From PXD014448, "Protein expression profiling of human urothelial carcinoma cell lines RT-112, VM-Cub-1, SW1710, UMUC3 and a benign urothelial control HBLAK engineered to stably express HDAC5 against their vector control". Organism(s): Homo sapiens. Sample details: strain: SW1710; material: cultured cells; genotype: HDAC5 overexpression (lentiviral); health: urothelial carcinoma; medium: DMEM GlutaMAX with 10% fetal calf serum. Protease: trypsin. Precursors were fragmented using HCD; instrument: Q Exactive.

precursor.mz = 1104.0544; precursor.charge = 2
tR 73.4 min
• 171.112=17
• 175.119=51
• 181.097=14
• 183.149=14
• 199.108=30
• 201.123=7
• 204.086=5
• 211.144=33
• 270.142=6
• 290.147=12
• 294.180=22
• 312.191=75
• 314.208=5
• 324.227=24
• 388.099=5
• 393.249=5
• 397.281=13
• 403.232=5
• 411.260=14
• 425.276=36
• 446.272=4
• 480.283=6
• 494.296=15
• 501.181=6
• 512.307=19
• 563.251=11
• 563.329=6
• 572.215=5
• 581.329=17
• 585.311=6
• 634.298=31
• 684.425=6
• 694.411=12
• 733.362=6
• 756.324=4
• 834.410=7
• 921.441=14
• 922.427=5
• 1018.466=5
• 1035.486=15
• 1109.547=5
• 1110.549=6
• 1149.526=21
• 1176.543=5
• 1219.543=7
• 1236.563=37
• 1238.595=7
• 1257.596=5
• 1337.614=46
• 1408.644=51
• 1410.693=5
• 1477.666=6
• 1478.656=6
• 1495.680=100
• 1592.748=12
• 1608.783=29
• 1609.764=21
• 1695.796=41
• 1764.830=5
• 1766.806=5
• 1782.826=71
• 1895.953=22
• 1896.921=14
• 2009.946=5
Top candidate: TPLLSSLSATSNNSTVAC(cam)IDR [confident]
Formula: C90H155N27O35S; Precursor mass error: +1.9 ppm; Intensity explained: 80%; Measured neutral mass: 2206.094 Da
Fragment annotation:
• 171.112=17 a2+
• 175.119=51 y1+
• 181.097=14 b2-H2O+
• 183.149=14 int PL-CO
• 199.108=30 b2+
• 201.123=7 int LS
• 204.086=5 ?
• 211.144=33 int PL
• 270.142=6 ?
• 290.147=12 y2+
• 294.180=22 b3-H2O+
• 312.191=75 b3+
• 314.208=5 int LLS
• 324.227=24 int PLL
• 388.099=5 ?
• 393.249=5 ?
• 397.281=13 a4+
• 403.232=5 y3+
• 411.260=14 int PLLS
• 425.276=36 b4+
• 446.272=4 ?
• 480.283=6 ?
• 494.296=15 b5-H2O+
• 501.181=6 ?
• 512.307=19 b5+
• 563.251=11 ?
• 563.329=6 ?
• 572.215=5 ?
• 581.329=17 b6-H2O+
• 585.311=6 ?
• 634.298=31 y5+
• 684.425=6 ?
• 694.411=12 b7-H2O+
• 733.362=6 y6+
• 756.324=4 ?
• 834.410=7 y7+
• 921.441=14 y8+
• 922.427=5 ?
• 1018.466=5 y9-NH3+
• 1035.486=15 y9+
• 1109.547=5 ?
• 1110.549=6 ?
• 1149.526=21 y10+
• 1176.543=5 ?
• 1219.543=7 y11-NH3+
• 1236.563=37 y11+
• 1238.595=7 ?
• 1257.596=5 ?
• 1337.614=46 y12+
• 1408.644=51 y13+
• 1410.693=5 ?
• 1477.666=6 y14-H2O+
• 1478.656=6 y14-NH3+
• 1495.680=100 y14+
• 1592.748=12 ?
• 1608.783=29 ?
• 1609.764=21 ?
• 1695.796=41 y16+
• 1764.830=5 y17-H2O+
• 1766.806=5 ?
• 1782.826=71 y17+
• 1895.953=22 ?
• 1896.921=14 ?
• 2009.946=5 ?